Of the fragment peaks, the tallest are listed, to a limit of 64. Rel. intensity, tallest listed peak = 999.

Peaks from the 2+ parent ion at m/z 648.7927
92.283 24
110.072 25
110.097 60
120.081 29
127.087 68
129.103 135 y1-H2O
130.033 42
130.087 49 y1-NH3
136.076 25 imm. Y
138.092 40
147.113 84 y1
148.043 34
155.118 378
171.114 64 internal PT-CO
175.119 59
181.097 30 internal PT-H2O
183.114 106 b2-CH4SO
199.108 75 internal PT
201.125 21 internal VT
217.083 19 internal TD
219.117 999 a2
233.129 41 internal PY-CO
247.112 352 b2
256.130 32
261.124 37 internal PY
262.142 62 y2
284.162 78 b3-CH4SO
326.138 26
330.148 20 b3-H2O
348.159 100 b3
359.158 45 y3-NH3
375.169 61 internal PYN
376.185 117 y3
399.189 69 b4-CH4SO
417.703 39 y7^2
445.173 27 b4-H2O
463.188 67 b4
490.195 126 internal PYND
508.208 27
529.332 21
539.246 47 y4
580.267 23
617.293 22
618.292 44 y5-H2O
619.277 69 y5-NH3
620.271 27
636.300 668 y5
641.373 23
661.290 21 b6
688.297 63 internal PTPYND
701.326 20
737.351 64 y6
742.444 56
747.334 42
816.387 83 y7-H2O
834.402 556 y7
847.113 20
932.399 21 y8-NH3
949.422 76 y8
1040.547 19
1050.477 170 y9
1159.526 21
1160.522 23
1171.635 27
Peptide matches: {"M[Oxidation]VTDPTPYNDK": "very strong"}
Modified residues: oxidation on M1
Calculated monoisotopic mass: 1295.5704 Da
Backbone bonds with an ion: 9 of 10
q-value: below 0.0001
Source protein: Isocitrate dehydrogenase [NAD] subunit 2, mitochondrial (FUG_LOCUS187906, A0A2H3FRB4)
Neutral mass: 1295.571 Da

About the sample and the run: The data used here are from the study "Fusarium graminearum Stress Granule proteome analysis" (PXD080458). The specimen is from Fusarium graminearum. Experimental condition: extract: stress granule-enriched fraction. Digestion was done with trypsin. Instrument for these spectra: Q Exactive.